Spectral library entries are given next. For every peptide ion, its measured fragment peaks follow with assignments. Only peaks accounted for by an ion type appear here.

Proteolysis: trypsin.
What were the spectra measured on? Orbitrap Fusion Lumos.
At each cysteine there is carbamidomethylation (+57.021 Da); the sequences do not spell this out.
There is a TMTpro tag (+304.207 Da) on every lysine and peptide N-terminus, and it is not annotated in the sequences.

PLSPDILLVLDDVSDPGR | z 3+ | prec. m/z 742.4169
```text
175.119 (57) y1
185.165 (22) internal-LV-CO
199.181 (15) internal-IL-CO
213.086 (105) internal-PD
213.159 (28) internal-LV
227.175 (24) internal-IL
232.140 (17) y2
298.175 (51) internal-LSP
300.119 (21) internal-SPD
305.214 (21) cleaved tag
311.182 (21) y3-H2O
312.166 (80) y3-NH3
326.170 (51) internal-PDI
329.193 (999) y3
344.144 (36) internal-LDD
443.213 (20) internal-VLDD
444.219 (50) y4
487.357 (21) a2
515.350 (132) b2
531.251 (75) y5
584.372 (73) b3-H2O
602.382 (365) b3
630.319 (99) y6
745.346 (94) y7
814.462 (645) b5
860.373 (167) y8
899.552 (18) a6
927.545 (391) b6
973.457 (212) y9
1012.628 (13) a7
1040.630 (225) b7
1072.529 (114) y10
1153.710 (50) b8
1185.606 (50) y11
```
Match confidence: firm

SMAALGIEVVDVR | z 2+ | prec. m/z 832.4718
```text
274.187 (999) y2
305.214 (147) cleaved tag
313.183 (45) internal-AALG
392.245 (99) b1
523.287 (90) b2
587.346 (118) y5
594.319 (105) b3
665.354 (189) b4
778.440 (179) b5
835.463 (216) b6
886.496 (109) y8
948.540 (100) b7
1070.613 (75) y10
1077.584 (67) b8
1176.650 (69) b9
1272.696 (88) y12
1390.751 (219) b11
```
Match confidence: firm

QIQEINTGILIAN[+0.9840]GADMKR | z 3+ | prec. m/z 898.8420
```text
305.214 (132) cleaved tag
369.734 (317) y3^2
433.273 (657) b1
491.277 (999) y6^2
546.356 (331) b2
674.415 (208) b3
738.465 (287) y3
803.461 (535) b4
916.540 (412) b5
981.552 (560) y6
1030.581 (226) b6
1096.575 (187) y7
1167.613 (629) y8
1188.644 (253) b8
1393.786 (305) y10
1778.960 (252) y14
```
Match confidence: firm